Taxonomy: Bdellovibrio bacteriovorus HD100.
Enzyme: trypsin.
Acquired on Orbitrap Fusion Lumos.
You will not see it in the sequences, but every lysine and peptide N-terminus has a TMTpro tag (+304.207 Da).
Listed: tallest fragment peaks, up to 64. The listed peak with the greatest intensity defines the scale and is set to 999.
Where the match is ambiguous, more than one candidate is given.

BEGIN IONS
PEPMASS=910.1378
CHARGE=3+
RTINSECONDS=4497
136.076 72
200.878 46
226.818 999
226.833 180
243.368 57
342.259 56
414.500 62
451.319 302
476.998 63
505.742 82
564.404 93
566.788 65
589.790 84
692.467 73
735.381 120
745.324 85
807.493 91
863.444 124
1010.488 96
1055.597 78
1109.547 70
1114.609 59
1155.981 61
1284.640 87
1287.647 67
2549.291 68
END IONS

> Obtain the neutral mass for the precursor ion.
Taking the proton mass 1.00728 off the m/z and then multiplying by 3 gives 2727.392 Da.

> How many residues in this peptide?
The peptide is 19 residues long.

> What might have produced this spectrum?
DESVGAM[+15.9949]VSYQSVTFDQLK
How sure: 99%

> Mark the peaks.
136.076 -> imm Y, 451.319 -> y1, 564.404 -> y2, 692.467 -> y3, 735.381 -> b4, 807.493 -> y4, 863.444 -> b6, 1010.488 -> b7, 1055.597 -> y6, 1109.547 -> b8